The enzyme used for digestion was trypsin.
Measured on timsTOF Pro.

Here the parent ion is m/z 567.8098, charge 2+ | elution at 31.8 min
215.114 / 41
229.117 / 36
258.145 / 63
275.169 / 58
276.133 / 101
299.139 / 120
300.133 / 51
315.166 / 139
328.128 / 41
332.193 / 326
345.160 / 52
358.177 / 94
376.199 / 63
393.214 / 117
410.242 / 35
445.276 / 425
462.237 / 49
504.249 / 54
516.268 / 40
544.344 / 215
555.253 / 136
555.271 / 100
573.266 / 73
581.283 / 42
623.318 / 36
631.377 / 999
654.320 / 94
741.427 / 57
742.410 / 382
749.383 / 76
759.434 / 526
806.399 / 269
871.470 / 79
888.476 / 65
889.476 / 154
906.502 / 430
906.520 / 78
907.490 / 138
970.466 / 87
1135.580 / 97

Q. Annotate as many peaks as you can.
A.
y6	631.377
y7	759.434
y8	906.502
y4	445.276
y7-17	742.410
y3	332.193
y5	544.344
y8-17	889.476
y3-17	315.166
int. FQ	276.133
b3-18	358.177
b5-18	573.266
y2-17	258.145
y2	275.169
y7-18	741.427
b4	504.249
int. VFQS	462.237
b2	229.117

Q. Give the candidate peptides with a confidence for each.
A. EVFQSVIGQK [99%]

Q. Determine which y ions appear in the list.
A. y2, y3, y4, y5, y6, y7 and y8.

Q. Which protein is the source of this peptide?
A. Myo-inositol catabolism protein IolE (iolE, A0A0H3C7Q5), residues 215 to 224.

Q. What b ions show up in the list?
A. b2 and b4.